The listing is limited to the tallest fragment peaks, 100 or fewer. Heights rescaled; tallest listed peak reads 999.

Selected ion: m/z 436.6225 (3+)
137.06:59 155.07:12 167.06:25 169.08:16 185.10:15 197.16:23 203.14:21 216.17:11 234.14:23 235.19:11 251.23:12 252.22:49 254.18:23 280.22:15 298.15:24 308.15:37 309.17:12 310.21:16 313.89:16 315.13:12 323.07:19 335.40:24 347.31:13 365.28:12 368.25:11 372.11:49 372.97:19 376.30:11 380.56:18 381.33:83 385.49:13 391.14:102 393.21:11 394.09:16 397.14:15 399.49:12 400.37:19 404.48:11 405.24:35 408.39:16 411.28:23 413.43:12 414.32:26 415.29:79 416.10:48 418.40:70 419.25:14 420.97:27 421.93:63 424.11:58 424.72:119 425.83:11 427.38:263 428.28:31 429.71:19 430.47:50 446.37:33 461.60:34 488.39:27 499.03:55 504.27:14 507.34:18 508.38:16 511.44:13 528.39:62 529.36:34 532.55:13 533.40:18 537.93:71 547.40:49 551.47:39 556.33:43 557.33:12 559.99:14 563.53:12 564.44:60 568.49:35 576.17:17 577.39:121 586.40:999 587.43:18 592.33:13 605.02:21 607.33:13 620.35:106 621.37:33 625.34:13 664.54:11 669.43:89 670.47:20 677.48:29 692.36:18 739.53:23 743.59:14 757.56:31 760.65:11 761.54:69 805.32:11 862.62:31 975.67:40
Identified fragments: 415.29 -> y3+ +PYK(+8), 551.47 -> y4+ +K(+8), 761.54 -> y6+ +PI, 381.33 -> y6++, 862.62 -> y7+ +T, 975.67 -> y8+ +I, 488.39 -> y8++, 537.93 -> y9++ +V, 586.40 -> y10++ +P, 234.14 -> b2+ +K(+8)P, 446.37 -> b4+ +VI, 547.40 -> b5+ +T, 757.56 -> b7+ +PI, 577.39 -> b10++ or y10-H2O++
Match: K(+8)PVITPIK(+8)PYK(+8)
Est. probability: 0.99
PTMs: a heavy SILAC label on K1, a heavy SILAC label on K8 and a heavy SILAC label on K11
Theoretical neutral mass: 1306.8439 Da
Explained intensity: 40%
Bonds covered: 7 of 10
Protein: Peptide methionine sulfoxide reductase MsrA 2 (msrA2, P65445)
Protein positions: 125-135
Taxon: Staphylococcus aureus
Observed mass: 1306.846 Da
Order not fixed by the main ion series: P6-I7, P9-K11

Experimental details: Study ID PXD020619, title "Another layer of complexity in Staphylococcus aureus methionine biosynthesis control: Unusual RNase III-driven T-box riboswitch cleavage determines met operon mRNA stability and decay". In terms of species, the sample is from Staphylococcus aureus subsp. aureus str. Newman. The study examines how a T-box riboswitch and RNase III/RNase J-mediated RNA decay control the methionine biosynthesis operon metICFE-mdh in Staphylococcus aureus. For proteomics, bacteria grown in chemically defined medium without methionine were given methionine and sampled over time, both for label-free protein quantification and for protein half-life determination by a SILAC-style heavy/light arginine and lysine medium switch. Peptides were produced with trypsin as the protease. The method of fragmentation was CID. Fragment m/z values are accurate only to about 0.5.